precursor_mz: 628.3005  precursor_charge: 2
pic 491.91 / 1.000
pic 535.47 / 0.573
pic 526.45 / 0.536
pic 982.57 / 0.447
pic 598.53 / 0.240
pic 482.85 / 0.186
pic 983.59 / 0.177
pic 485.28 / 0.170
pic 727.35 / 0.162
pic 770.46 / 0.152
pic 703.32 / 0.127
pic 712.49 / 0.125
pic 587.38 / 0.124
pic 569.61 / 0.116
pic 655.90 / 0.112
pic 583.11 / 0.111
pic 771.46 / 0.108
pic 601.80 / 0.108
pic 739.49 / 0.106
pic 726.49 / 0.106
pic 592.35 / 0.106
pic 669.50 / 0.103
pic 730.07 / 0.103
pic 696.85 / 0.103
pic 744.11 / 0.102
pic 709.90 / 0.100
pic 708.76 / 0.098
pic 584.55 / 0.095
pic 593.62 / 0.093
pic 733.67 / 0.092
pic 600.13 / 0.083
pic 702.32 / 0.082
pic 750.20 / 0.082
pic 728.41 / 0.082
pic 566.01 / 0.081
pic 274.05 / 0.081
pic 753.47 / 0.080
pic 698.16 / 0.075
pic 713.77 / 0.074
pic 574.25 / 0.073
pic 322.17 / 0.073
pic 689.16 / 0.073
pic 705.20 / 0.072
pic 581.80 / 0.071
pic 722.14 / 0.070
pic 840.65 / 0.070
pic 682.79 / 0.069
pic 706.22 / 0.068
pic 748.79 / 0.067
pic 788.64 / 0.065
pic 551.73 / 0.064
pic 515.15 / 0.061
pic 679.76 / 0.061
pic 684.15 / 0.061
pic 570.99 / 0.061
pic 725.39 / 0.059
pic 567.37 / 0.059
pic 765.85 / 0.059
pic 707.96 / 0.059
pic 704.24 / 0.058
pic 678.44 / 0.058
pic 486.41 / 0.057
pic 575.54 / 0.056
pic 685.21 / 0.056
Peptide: DASPDTALYFR - 99%
Modifications: none | Formula: C56H82N14O19 | Monoisotopic mass: 1254.5881 Da | Precursor error: -1.3 ppm | Share of listed intensity explained: 47% | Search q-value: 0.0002 | From protein: Pre-mRNA-splicing factor cwf11 (cwf11, O94508) | Location: 848-858 | Neutral mass: 1254.586 Da | Order not shown by the fragments: P4-D5, F10-R11
Fragment annotation: 274.05 b3 | 322.17 y2 | 485.28 y3 | 491.91 y8^2+ | 526.45 y9-H2O^2+ | 535.47 y9^2+ | 570.99 y10^2+ | 587.38 b6 | 598.53 y4 | 669.50 y5 | 753.47 b8-H2O or y6-NH3 | 770.46 y6 | 982.57 y8 | 983.59 y8 iso1

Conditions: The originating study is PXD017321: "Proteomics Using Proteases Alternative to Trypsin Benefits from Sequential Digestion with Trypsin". Species: Schizosaccharomyces pombe OY26. The sample: strain: oy26; material: whole cell lysate; extract: in-gel digest with AspN. Digest: Asp-N. MS instrument: LTQ Orbitrap Elite | fragmentation: CID. Fragment masses are of low resolution, good to about 0.5 m/z.